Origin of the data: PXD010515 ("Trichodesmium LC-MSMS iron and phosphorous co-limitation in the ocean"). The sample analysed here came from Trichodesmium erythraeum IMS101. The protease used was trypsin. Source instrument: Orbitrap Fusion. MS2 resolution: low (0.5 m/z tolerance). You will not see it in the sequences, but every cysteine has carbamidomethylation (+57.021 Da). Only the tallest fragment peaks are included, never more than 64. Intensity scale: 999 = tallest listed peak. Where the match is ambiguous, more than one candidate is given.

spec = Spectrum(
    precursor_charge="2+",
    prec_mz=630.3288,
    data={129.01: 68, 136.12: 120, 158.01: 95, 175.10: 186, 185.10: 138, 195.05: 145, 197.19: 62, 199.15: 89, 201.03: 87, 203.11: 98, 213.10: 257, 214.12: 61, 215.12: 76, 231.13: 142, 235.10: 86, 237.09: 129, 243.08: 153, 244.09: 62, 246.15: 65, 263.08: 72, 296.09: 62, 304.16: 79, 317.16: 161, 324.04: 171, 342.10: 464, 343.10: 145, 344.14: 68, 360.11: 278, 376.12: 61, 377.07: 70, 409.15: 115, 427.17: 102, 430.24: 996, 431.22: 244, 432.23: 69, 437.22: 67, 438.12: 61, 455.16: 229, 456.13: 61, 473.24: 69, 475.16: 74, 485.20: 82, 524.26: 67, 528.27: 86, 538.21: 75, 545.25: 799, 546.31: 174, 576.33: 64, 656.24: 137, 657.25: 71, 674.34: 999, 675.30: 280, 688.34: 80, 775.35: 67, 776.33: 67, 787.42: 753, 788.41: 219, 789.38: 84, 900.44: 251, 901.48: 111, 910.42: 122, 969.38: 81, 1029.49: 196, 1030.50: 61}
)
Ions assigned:
y1-NH3: 158.01
y1: 175.10
a2: 203.11
b2-H2O: 213.10
b2: 231.13
y2: 246.15
y3: 317.16
b3-H2O: 342.10
b3: 360.11
y4: 430.24
y4 13C: 431.22
b4-H2O: 455.16
b4: 473.24
y5-NH3: 528.27
y5: 545.25
y5 13C: 546.31
y6: 674.34
y6 13C: 675.30
y7: 787.42
y7 13C: 788.41
y8: 900.44
y8 13C: 901.48
y9: 1029.49
y9 13C: 1030.50
Peptide: ETELIEN[+0.9840]LAAR
Conf.: 95%
Modifications: deamidation on N7
Formula: C53H90N14O21
Calculated monoisotopic mass: 1258.6405 Da
Cleavages seen: 9 of 10
Protein match: Nitrogenase iron protein (nifH, O34106)
Location: 191-201
Organism: Trichodesmium erythraeum
Observed mass: 1258.643 Da